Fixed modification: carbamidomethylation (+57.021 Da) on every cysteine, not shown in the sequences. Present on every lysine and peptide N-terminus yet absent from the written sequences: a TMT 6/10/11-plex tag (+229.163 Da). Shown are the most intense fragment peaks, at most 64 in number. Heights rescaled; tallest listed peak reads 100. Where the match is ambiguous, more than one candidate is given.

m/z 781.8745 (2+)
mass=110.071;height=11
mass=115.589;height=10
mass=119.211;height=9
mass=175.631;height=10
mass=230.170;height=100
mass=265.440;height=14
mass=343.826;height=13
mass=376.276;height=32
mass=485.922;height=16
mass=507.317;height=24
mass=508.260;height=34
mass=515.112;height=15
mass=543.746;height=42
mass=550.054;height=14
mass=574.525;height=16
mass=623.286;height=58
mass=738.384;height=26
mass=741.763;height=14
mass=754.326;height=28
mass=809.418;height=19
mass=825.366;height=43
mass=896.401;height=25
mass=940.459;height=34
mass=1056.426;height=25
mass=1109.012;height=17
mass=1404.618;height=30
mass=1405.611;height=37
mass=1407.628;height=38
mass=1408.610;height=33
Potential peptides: {"YDDMAACMK": 0.99}
Modifications: only the fixed ones
Molecular formula: C60[13C]8H109N13[15N]2O20S3
From protein: 14-3-3 domain-containing protein (YWHAZ, A0ABI7YC41)
Protein positions: 19-27
Taxon: Felis catus
Neutral mass: 1561.734 Da
Order not fixed by the main ion series: Y1-D2
Peak identities: whole tag at 230.17, y1 at 376.28, y2 at 507.32, b2 at 508.26, b3 at 623.29, y4 at 738.38, b4 at 754.33, y5 at 809.42, b5 at 825.37, b6 at 896.40, y6 at 940.46, b7 at 1056.43

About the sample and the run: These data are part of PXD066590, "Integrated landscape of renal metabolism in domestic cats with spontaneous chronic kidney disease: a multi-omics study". Species: Felis catus. Protein digestion was performed with trypsin. Spectra from Orbitrap Fusion Lumos.